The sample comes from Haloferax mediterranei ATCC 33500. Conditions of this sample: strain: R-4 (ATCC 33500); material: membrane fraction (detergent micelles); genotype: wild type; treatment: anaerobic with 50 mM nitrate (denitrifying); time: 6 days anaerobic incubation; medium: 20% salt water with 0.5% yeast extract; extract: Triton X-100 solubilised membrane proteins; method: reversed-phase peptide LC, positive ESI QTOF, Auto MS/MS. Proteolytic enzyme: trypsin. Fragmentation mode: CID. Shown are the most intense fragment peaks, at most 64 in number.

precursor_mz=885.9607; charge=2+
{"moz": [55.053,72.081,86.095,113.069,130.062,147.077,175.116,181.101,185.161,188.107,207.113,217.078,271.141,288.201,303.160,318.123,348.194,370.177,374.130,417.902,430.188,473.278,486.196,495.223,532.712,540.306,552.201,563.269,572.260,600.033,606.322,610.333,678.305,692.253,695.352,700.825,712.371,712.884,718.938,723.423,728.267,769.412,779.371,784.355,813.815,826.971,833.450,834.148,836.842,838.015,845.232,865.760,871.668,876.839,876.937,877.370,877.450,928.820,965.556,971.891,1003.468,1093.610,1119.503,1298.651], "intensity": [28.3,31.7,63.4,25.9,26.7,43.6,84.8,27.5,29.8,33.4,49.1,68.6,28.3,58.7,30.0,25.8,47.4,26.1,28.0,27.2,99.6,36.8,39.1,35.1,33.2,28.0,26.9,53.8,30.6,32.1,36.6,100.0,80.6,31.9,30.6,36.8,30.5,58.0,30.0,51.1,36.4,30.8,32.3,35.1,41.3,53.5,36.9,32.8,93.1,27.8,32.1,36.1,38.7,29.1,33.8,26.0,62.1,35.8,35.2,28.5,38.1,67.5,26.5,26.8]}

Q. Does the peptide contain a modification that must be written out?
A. No reportable modification.

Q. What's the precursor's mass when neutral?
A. The calculation (m/z − 1.00728) × 2 returns 1769.907 Da.

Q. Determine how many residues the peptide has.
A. It contains 16 residues.

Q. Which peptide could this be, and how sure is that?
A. {"YALSQDGAEIIHNALR": "near certain, 99%"}

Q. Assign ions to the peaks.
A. y5 (610.333), y1 (175.116), b6 (678.305), y10 (1093.610), L/I immonium (86.095), precursor-17^2 (877.450), y2 (288.201), y6 (723.423), a2 (207.113), b3 (348.194), y4 (473.278), y8 (965.556), y13^2 (712.371), b12 (1298.651)

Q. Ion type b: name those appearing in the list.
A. b3, b6 and b12.

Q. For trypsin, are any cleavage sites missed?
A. None were missed.

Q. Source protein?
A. Ferredoxin:NAD+ oxidoreductase (hcaD, I3R731), residues 181 to 196.